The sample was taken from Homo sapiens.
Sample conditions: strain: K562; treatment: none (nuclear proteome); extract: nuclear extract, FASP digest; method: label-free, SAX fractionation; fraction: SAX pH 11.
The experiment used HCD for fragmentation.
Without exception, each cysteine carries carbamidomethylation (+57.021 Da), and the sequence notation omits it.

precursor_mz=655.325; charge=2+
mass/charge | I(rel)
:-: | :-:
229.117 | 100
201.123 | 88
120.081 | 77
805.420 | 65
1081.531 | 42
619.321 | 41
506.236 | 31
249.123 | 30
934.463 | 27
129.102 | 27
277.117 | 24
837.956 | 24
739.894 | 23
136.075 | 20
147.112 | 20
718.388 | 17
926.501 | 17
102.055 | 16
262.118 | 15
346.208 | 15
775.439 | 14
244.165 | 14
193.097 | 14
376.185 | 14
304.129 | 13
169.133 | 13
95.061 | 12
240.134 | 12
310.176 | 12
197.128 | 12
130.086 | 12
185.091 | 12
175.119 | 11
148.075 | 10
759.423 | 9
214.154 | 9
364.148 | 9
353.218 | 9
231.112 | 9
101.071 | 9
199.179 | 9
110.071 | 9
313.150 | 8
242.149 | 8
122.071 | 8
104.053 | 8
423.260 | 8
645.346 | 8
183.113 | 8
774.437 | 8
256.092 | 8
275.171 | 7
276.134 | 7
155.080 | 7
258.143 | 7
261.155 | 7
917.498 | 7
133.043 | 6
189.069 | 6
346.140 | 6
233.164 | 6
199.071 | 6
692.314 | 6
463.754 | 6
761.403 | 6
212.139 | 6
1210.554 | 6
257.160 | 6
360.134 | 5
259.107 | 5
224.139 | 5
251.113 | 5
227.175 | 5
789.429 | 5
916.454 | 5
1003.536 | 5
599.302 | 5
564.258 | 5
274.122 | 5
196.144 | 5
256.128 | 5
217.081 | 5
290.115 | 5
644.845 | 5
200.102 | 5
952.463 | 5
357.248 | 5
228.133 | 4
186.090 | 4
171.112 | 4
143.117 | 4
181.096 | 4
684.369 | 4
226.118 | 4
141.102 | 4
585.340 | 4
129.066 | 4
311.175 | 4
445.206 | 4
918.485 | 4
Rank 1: VEFESVLCAQK
Estimated probability: 0.99
Other contenders: none found
PTMs: only the fixed ones | Elemental formula: C57H92N14O19S | Theoretical neutral mass: 1308.6384 Da | Bond coverage: 9 of 10 | Protein: Heterogeneous nuclear ribonucleoprotein L-like (HNRNPLL, Q8WVV9) | Location: 210-220 | Organism: Homo sapiens | Measured neutral mass: 1308.635 Da
Explained peaks: 147.112 [y1+], 275.171 [y2+], 346.208 [y3+], 506.236 [y4+], 619.321 [y5+], 718.388 [y6+], 805.420 [y7+], 934.463 [y8+], 1081.531 [y9+], 229.117 [b2+], 376.185 [b3+], 129.102 [y1-H2O+], 130.086 [y1-NH3+], 257.160 [y2-H2O+], 258.143 [y2-NH3+], 916.454 [y8-H2O+], 201.123 [a2+], 199.071 [internal ES-H2O], 200.102 [internal AQ], 217.081 [internal ES], 249.123 [internal EF-CO], 259.107 [internal EF-H2O], 274.122 [internal LC], 277.117 [internal EF], 346.140 [internal FES-H2O], 360.134 [internal CAQ], 364.148 [internal FES], 101.071 [immonium Q], 102.055 [immonium E], 120.081 [immonium F], 133.043 [immonium C(cam)]